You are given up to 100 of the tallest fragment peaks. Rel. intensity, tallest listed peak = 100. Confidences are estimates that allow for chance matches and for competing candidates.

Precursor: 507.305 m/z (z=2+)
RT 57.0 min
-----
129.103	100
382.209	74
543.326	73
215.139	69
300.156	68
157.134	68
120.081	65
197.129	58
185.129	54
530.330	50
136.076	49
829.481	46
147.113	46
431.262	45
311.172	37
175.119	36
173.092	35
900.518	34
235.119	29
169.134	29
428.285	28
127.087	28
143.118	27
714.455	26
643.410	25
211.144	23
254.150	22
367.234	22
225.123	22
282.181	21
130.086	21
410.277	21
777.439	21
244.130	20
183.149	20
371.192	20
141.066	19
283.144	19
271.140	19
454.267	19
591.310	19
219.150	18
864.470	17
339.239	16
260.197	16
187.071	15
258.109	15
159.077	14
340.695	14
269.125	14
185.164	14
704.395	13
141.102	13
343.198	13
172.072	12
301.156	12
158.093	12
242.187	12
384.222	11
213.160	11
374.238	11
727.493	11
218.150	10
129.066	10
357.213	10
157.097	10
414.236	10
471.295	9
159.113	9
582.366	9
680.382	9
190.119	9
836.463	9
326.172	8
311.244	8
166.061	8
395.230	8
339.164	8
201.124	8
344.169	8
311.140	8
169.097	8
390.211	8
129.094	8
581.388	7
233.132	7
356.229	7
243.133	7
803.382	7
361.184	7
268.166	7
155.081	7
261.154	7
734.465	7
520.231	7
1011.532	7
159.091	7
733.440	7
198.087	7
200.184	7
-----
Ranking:
1) IADALVGNLK (almost certain, 99%)
Modified residues: none | Molecular formula: C45H80N12O14 | Cleavages seen: 9 of 9 | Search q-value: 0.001 | Observed mass: 1012.595 Da
Interpreted peaks: 129.10: y1-H2O; 300.16: b3; 157.13: a2; 185.13: b2; 530.33: y5; 829.48: y8; 147.11: y1; 431.26: y4; 900.52: y9; 714.46: y7; 643.41: y6; 130.09: y1-NH3; 371.19: b4; 271.14: int. VGN; 260.20: y2; 258.11: int. ADA; 343.20: a4; 242.19: y2-H2O; 384.22: int. LVGN; 374.24: y3; 357.21: y3-NH3; 414.24: y4-NH3; 356.23: y3-H2O

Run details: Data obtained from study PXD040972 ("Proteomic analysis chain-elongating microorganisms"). The enzyme used for digestion was trypsin. Fragmentation by HCD; spectra measured on Q Exactive.